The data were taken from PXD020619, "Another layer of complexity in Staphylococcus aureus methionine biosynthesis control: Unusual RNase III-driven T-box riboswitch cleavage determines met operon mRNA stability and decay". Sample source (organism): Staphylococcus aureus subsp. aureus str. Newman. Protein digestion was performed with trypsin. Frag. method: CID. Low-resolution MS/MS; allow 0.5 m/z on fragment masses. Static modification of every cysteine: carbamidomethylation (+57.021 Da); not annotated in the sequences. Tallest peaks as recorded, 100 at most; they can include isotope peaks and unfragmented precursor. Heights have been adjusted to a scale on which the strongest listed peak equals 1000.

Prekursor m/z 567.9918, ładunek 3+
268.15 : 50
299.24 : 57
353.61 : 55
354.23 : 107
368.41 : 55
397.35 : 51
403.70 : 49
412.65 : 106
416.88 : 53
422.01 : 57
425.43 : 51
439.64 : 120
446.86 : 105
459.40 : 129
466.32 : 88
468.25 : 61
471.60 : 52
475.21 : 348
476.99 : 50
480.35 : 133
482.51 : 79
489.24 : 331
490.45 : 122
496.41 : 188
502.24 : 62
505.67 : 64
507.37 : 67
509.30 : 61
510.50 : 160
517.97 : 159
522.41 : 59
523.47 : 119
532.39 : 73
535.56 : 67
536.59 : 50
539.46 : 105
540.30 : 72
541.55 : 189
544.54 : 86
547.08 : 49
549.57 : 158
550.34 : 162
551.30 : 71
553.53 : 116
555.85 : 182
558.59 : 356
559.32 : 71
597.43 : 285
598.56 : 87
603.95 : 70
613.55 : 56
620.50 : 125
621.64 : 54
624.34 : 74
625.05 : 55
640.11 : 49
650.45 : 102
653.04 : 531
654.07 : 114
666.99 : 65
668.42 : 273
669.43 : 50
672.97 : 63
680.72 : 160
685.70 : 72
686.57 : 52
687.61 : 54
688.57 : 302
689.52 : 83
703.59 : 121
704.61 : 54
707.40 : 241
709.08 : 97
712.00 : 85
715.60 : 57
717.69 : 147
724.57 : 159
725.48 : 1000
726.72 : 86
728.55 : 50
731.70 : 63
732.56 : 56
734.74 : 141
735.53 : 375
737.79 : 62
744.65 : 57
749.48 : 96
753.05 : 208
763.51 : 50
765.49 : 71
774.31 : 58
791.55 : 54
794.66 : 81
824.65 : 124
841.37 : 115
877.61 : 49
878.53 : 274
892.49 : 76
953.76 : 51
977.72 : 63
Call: LK(+8)EQLEEVGATVEIK(+8)
ID confidence: uncertain
Other contenders: LK(+8)EQLEEVGATVELK(+8) (uncertain)
Observed mass: 1700.954 Da
Marked peaks for the first candidate: 725.48 y7, 489.24 b8++, 597.43 y5, 878.53 b7, 668.42 y6, 496.41 y4, 517.97 b9++, 480.35 b8-H2O++, 620.50 b5, 824.65 y8, 553.53 b10++, 650.45 y6-H2O, 709.08 b13-H2O++, 749.48 b6, 544.54 b10-H2O++, 603.95 b11++, 507.37 b4, 621.64 b5 isotope, 397.35 y3, 669.43 y6 isotope